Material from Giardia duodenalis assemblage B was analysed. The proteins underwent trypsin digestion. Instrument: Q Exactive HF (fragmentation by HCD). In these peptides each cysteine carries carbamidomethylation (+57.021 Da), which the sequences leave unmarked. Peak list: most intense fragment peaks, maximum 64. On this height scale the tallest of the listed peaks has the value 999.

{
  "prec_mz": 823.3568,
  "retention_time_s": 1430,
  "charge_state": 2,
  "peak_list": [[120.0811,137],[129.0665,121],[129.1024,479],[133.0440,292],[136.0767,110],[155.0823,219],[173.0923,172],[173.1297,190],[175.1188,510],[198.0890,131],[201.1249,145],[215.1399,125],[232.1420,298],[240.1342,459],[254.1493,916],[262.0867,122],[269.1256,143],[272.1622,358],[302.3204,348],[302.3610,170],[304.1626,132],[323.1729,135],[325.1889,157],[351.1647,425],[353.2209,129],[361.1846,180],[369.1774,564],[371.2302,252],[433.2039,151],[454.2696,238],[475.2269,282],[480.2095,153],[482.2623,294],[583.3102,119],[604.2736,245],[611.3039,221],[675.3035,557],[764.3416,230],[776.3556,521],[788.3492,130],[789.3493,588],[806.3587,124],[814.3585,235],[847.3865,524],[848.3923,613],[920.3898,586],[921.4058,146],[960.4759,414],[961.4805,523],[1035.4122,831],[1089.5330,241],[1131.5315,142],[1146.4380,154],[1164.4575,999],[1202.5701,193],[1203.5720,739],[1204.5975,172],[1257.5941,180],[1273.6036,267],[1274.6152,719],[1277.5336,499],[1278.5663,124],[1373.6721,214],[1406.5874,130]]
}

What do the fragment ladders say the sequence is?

The precursor ion (m/z 823.3568, charge 2+) has a neutral mass of 1644.699 Da.

y fragments, read from the C-terminus, starting with one water and one proton (19.018):
y1 175.1188: +156.1010 = R
y2 232.1420: +57.0232 = G
y3 361.1846: +129.0426 = E
y4 475.2269: +114.0423 = N
y5 604.2736: +129.0467 = E
y6 675.3035: +71.0299 = A
y7 789.3493: +114.0458 = N
y8 920.3898: +131.0405 = M
y9 1035.4122: +115.0224 = D
y10 1164.4575: +129.0453 = E
y11 1277.5336: +113.0761 = L/I
y12 1406.5874: +129.0538 = E
From: last y ion; to: whole peptide (MH+); difference: 239.12 = residues not identified by this step

Stepping through the b ions from the N-terminus, beginning from a proton (1.007):
b ion 240.1342: +239.1269 = residues not identified by this step
b ion 369.1774: +129.0432 = E
b ion 482.2623: +113.0849 = L/I
b ion 611.3039: +129.0416 = E

These singly charged ions give only part of the sequence: <239.1269>ELEDMNAENEGR. I and L are not distinguished.

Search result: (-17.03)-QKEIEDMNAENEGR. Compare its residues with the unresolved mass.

- (-17.03)-QK: calculated 239.127, observed 239.1269
Its calculated mass is 1644.705 Da, and the precursor gives 1644.699.

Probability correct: 0.99
Annotation:
175.1188 y1
232.1420 y2
240.1342 b2
351.1647 b3-H2O
361.1846 y3
369.1774 b3
454.2696 a4
475.2269 y4
482.2623 b4
583.3102 a5
604.2736 y5
611.3039 b5
675.3035 y6
789.3493 y7
814.3585 parent-H2O²⁺
920.3898 y8
1035.4122 y9
1146.4380 y10-H2O
1164.4575 y10
1277.5336 y11
1406.5874 y12
Likely also present: ATVVANQLASQQEER/2 at m/z 822.42, with b2 173.0923, b3 272.1622, y2 304.1626, b4 371.2302, y3 433.2039, y6 776.3556, y7 847.3865, y8 960.4759, y10 1202.5701